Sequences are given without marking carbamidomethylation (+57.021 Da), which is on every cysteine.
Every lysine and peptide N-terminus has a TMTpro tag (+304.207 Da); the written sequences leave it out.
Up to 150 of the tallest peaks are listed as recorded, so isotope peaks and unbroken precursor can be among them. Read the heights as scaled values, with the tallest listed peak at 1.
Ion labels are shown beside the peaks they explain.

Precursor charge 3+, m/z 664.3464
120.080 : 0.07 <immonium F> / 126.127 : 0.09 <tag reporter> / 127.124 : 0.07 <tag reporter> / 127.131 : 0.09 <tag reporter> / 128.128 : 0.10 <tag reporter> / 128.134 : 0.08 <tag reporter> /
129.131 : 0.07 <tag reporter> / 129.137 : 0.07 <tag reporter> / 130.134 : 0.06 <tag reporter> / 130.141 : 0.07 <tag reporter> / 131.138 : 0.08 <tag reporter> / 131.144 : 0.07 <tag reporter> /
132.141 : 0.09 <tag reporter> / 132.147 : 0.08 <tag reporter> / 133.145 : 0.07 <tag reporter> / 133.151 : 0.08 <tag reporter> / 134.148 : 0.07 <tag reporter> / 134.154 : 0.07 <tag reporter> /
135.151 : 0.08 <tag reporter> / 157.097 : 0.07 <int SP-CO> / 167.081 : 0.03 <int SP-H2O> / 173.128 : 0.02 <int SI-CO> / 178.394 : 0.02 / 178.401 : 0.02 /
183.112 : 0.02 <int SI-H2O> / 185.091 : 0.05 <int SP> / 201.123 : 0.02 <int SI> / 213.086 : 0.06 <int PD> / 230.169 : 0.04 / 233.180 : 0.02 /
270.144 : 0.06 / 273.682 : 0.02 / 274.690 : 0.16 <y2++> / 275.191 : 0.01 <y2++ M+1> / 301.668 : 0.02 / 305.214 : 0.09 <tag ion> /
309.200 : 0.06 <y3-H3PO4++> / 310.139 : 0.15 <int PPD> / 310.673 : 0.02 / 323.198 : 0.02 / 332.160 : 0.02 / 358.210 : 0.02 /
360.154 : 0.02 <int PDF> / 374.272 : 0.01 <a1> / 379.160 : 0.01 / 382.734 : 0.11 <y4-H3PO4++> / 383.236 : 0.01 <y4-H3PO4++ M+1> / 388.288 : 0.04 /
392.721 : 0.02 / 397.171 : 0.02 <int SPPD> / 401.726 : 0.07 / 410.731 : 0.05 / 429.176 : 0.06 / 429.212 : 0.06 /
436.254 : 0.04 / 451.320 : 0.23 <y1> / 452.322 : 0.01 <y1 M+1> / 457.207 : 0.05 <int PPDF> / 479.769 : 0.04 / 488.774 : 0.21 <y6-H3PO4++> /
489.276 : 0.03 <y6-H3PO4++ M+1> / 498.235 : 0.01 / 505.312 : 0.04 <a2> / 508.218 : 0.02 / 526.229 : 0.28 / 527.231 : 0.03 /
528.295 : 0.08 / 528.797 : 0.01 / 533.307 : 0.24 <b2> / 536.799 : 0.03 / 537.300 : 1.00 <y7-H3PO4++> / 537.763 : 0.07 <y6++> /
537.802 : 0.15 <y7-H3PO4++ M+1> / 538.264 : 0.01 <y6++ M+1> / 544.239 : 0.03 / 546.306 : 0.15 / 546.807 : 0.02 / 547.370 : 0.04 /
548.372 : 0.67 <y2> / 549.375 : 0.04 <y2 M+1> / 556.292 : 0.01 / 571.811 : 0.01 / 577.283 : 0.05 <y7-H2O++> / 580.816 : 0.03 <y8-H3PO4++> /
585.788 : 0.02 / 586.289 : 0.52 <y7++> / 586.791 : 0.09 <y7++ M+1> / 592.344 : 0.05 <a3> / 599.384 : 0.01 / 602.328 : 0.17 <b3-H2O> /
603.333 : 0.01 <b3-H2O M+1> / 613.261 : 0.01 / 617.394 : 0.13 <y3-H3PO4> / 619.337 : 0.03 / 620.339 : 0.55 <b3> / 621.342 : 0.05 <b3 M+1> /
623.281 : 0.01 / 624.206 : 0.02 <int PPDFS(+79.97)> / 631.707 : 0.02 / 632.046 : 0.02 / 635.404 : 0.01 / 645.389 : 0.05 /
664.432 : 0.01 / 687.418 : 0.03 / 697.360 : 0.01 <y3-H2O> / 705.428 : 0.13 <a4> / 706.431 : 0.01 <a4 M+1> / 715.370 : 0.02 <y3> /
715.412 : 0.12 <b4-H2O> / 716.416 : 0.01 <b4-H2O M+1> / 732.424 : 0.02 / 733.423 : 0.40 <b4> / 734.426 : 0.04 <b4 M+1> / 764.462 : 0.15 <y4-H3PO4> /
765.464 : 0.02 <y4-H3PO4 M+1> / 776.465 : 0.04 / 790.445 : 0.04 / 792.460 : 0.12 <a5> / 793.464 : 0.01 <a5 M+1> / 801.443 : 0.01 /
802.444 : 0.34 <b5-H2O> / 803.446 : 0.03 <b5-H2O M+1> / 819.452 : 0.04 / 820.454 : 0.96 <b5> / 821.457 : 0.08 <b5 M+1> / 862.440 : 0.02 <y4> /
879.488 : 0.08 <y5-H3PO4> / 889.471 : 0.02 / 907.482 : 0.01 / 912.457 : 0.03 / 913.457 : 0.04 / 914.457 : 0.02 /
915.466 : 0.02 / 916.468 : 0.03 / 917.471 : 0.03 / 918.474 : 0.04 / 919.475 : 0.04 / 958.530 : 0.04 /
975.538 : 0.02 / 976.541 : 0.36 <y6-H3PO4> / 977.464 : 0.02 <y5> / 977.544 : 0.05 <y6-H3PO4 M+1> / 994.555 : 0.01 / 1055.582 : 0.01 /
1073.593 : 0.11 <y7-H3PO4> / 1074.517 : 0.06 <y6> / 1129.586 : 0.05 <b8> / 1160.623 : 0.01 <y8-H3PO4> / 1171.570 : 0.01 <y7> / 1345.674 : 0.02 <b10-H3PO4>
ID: PMSISPPDFS(+79.97)PK
Est. probability: 98%
Competing matches: -
Modified residues: phosphorylation on S10 | Elemental formula: C75[13C]14H142N15[15N]4O27PS | Calculated mass: 1990.0132 Da | Intensity explained: 83% | Bond coverage: 10 of 11 | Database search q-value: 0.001 | Species: Homo sapiens

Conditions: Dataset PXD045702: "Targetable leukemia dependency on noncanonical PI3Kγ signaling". Sample: Homo sapiens. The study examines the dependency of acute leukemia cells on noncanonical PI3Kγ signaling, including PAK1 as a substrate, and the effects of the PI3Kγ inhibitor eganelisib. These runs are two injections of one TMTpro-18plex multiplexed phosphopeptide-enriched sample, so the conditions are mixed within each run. Conditions of this sample: extract: phosphopeptide enrichment (Fe-NTA). Proteins were proteolysed with trypsin. Fragmentation was carried out by HCD, with Orbitrap Fusion Lumos as the instrument.